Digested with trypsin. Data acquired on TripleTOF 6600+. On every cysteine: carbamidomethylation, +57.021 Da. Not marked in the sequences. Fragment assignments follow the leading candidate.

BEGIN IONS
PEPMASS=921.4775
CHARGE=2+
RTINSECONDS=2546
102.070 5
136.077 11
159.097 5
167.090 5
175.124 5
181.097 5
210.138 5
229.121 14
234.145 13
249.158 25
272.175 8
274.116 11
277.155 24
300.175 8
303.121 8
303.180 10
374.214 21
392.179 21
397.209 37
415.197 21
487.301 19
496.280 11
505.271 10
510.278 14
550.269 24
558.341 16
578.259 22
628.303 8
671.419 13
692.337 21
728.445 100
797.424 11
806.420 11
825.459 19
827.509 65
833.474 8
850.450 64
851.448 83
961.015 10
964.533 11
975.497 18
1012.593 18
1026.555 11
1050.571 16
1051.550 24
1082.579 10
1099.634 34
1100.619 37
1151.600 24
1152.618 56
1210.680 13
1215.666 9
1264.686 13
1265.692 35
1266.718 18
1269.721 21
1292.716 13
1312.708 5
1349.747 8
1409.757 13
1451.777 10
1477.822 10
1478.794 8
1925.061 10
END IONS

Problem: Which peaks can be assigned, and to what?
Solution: 234.145 (y2) | 397.209 (y3) | 850.450 (y7) | 1050.571 (y9) | 1151.600 (y10) | 1264.686 (y11) | 277.155 (b2) | 392.179 (b3) | 578.259 (b4) | 249.158 (a2) | 550.269 (a4) | 415.197 (int(LDW)) | 136.077 (imm Y)

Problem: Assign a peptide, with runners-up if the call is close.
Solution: YLDWLTSIPWGIYSK
Confidence: 99%